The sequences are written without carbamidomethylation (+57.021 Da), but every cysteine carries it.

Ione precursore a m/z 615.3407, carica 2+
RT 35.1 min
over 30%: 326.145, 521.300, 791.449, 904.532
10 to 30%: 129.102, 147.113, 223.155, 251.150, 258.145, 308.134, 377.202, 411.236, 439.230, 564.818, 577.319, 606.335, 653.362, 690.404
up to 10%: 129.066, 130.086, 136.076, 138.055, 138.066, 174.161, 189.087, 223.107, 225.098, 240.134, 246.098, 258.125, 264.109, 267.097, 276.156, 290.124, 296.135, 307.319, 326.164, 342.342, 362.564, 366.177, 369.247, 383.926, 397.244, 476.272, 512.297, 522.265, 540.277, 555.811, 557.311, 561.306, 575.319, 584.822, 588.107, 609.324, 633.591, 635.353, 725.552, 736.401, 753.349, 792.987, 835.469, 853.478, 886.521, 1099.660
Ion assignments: 129.102 is y_1-H2O, 130.086 is y_1-NH3, 147.113 is y_1, 189.087 is b_2, 223.155 is internal HI-CO, 225.098 is internal SH, 251.150 is internal HI, 258.145 is y_2-H2O, 276.156 is y_2, 308.134 is b_3-H2O, 326.145 is b_3, 377.202 is y_3, 411.236 is a_4, 439.230 is b_4, 476.272 is y_4, 512.297 is y_9-H2O^2+, 521.300 is y_9^2+, 522.265 is b_5-H2O, 540.277 is b_5, 555.811 is y_10-H2O^2+, 564.818 is y_10^2+, 577.319 is y_5, 606.335 is precursor-H2O^2+, 635.353 is b_6-H2O, 653.362 is b_6, 690.404 is y_6, 736.401 is b_7-H2O, 791.449 is y_7, 835.469 is b_8-H2O, 853.478 is b_8, 886.521 is y_8-H2O, 904.532 is y_8
First choice: TSHITITVTEK (prob. 0.99)
Formula: C53H92N14O19 | Calculated mass: 1228.6663 Da | Precursor mass error: +0.4 ppm | Matched intensity: 84% | Backbone bonds with an ion: 10 of 10 | Protein match: Large ribosomal subunit protein uL22 (rplV, Q88XY1) | Measured neutral mass: 1228.667 Da | Stretches of unproven order: none

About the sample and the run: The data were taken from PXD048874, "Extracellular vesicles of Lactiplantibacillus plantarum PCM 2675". Sample conditions: organism: Lactiplantibacillus plantarum; strain: PCM 2675; material: extracellular vesicles; medium: MRS agar. The protease used was trypsin. Acquisition instrument: Q Exactive HF.